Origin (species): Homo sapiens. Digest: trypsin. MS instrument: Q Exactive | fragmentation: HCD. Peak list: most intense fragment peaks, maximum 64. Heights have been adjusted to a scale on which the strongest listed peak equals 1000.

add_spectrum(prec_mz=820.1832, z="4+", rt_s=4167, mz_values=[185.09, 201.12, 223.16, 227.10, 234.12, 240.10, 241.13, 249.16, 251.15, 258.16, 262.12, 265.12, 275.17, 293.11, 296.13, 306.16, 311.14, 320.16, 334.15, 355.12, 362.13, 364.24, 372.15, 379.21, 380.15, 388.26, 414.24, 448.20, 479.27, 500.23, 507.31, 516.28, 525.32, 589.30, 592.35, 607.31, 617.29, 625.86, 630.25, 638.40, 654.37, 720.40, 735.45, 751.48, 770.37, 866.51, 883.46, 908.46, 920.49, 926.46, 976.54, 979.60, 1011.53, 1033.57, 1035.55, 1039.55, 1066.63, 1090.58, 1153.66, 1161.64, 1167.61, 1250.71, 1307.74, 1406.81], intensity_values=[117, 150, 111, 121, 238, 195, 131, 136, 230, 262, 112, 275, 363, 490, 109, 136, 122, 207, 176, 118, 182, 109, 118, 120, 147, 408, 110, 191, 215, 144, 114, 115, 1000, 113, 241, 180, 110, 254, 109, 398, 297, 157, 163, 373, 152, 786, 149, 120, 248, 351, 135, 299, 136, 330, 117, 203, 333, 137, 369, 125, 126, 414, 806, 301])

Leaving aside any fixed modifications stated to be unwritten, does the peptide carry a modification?
No, nothing to report.

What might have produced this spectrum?
GVYESVKYIQQENFWVGPSSIDLIHLGAK
Probability: 0.99
Could also be: none found

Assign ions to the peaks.
275.17 → y3 +GAK
388.26 → y4 +L
525.32 → y5 +H
638.40 → y6 +I
751.48 → y7 +L
866.51 → y8 +D
979.60 → y9 +I
1066.63 → y10 +S
1153.66 → y11 +S
1250.71 → y12 +P
625.86 → y12^2
1307.74 → y13 +G
654.37 → y13^2
1406.81 → y14 +V
320.16 → b3 +GVY
926.46 → b8
1039.55 → b9 +I
1167.61 → b10 +Q
201.12 → y2-NH3
908.46 → b8-H2O
185.09 → int(PS)
223.16 → int(IH-CO)
234.12 → int(NF-CO)
251.15 → int(IH)
262.12 → int(NF)
265.12 → int(YE-CO)
293.11 → int(YE)
306.16 → int(FW-CO)
334.15 → int(FW)
362.13 → int(YES-H2O)
364.24 → int(LIH)
372.15 → int(QEN)
379.21 → int(HLGA)
380.15 → int(YES)
448.20 → int(NFW)
479.27 → int(DLIH)